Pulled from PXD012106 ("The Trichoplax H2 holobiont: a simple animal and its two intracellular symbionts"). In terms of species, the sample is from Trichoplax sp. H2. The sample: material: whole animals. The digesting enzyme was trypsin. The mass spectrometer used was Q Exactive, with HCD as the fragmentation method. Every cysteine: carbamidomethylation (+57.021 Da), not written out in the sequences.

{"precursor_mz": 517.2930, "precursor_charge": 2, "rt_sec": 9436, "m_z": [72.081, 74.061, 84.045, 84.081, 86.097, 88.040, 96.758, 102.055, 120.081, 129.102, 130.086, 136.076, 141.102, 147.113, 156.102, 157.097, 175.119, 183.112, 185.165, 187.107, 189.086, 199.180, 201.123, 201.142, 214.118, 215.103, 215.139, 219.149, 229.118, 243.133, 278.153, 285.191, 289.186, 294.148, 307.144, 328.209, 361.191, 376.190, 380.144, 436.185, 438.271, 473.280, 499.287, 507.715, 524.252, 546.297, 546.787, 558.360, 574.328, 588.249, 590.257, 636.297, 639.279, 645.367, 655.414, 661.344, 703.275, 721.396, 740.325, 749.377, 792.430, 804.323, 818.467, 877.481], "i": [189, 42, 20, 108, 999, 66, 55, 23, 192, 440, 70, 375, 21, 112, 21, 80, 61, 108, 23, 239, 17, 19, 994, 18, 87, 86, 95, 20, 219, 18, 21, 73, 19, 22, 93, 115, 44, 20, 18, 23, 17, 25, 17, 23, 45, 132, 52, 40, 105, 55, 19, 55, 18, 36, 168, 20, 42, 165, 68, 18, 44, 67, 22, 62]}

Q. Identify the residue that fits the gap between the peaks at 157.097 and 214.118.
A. For a gap of 57.021, the match is glycine (G), with residue mass 57.021.

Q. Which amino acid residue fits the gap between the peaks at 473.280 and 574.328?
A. The step is 101.048; threonine (T) has residue mass 101.048 and matches it.

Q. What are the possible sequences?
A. GVGVFTAINR
Estimated probability: 99%

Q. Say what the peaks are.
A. 72.081 V immonium; 74.061 T immonium; 86.097 L/I immonium; 120.081 F immonium; 129.102 a2+; 157.097 b2+; 175.119 y1+; 214.118 b3+; 473.280 y4+; 574.328 y5+; 721.396 y6+; 877.481 y8+
Probable co-eluting peptide: EIFVGISNR (2+), giving 243.133 b2+; 376.190 y3+; 546.297 y5+; 645.367 y6+; 792.430 y7+